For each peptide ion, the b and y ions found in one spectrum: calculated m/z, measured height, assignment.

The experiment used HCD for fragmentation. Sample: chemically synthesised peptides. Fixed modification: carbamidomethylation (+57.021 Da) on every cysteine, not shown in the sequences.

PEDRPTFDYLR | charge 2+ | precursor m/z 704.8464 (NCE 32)
175.119	66	y1
227.103	11	b2
288.203	6	y2
342.130	8	b3
451.266	100	y3
479.717	17	b8^2
498.231	25	b4
534.285	75	y8^2
561.249	7	b9^2
566.293	4	y4
591.799	96	y9^2
696.331	56	b6
713.362	5	y5
911.462	53	y7
958.427	71	b8
1121.490	16	b9
1234.574	12	b10

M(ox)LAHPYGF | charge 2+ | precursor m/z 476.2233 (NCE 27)
166.086	72	y1
223.108	68	y2
235.115	5	b4^2
261.127	38	b2
332.164	12	b3
365.173	3	b6^2
386.171	11	y3
393.684	11	b7^2
469.223	44	b4
483.224	100	y4
566.276	4	b5
620.283	12	y5
691.320	57	y6
729.339	32	b6
786.360	35	b7
804.404	24	y7

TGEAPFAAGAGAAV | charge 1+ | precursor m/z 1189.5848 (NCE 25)
288.119	2	b3
317.182	1	y4
359.156	8	b4
388.219	1	y5
445.241	5	y6
456.209	4	b5
516.278	23	y7
587.315	19	y8
603.277	13	b6
674.314	49	b7
745.352	87	b8
802.373	29	b9
831.436	100	y10
873.410	68	b10
902.473	19	y11
930.432	32	b11
1001.469	79	b12
1031.516	3	y12
1072.506	64	b13